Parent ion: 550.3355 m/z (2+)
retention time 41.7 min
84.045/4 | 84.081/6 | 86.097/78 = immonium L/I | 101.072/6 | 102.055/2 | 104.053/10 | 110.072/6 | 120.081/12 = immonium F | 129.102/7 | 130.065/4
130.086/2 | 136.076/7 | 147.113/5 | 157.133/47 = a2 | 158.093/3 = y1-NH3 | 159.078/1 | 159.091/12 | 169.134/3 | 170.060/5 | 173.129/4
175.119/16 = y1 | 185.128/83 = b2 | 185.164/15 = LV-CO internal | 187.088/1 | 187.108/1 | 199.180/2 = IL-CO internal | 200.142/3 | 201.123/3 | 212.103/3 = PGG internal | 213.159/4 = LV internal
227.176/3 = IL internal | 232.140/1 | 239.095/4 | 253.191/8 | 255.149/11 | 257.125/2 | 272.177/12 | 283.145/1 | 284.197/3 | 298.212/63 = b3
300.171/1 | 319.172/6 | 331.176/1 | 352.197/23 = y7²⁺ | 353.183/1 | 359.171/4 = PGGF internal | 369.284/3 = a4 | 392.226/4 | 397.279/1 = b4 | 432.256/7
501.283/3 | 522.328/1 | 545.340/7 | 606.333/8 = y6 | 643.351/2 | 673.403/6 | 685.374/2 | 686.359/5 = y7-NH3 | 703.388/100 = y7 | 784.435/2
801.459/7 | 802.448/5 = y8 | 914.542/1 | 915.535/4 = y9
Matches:
* AILVPGGFGLR, probability 99%
Modified residues: none
Monoisotopic mass: 1098.6550 Da
Error: +1.3 ppm
Cleavages seen: 5 of 10
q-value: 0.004
Neutral mass: 1098.656 Da

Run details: For digestion, trypsin was used. The mass spectrometer used for acquisition was Q Exactive.